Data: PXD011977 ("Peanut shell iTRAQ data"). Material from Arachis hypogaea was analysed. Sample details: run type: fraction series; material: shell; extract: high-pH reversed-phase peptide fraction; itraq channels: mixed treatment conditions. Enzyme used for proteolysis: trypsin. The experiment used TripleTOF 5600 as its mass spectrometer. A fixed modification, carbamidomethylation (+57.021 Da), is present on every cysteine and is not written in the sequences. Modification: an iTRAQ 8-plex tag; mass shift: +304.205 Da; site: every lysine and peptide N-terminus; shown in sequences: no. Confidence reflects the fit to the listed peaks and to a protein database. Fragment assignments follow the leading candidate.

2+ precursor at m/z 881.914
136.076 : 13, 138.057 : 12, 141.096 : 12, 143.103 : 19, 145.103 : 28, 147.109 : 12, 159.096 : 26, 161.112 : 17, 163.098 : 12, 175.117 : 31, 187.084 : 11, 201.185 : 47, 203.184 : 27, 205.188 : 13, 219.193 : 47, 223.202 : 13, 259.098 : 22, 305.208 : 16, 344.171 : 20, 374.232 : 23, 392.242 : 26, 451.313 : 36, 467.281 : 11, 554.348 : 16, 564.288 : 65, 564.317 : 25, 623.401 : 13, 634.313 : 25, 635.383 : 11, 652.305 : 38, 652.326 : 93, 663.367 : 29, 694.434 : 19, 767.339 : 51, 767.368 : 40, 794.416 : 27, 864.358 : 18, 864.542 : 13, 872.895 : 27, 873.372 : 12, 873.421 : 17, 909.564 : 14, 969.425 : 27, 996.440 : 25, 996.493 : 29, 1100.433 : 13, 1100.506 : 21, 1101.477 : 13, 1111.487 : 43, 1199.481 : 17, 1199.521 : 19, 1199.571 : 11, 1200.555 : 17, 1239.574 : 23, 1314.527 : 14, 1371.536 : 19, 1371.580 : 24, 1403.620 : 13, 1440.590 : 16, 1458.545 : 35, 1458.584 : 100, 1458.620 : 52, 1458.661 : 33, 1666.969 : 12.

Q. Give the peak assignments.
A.
- 175.117: y1 +R
- 652.326: y4 +QYW
- 767.339: y5 +D
- 969.425: y7 +SD
- 1100.433: y8 +M
- 1199.521: y9 +V
- 1314.527: y10 +D
- 1371.580: y11 +G
- 392.242: b1 +S
- 564.288: b3 +GD
- 663.367: b4 +V
- 794.416: b5 +M
- 1111.487: b8 +SDD
- 344.171: y2-NH3
- 634.313: y4-H2O
- 864.358: y6-H2O
- 872.895: precursor-H2O++
- 136.076: Imm-Y

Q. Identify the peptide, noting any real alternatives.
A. SGDVMSDDQYWR
Estimated probability: 99%

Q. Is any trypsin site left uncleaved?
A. None present.

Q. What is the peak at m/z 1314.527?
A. The ion observed at m/z 1314.527 is y10. It represents the last 10 residues (DVMSDDQYWR), charge 1+.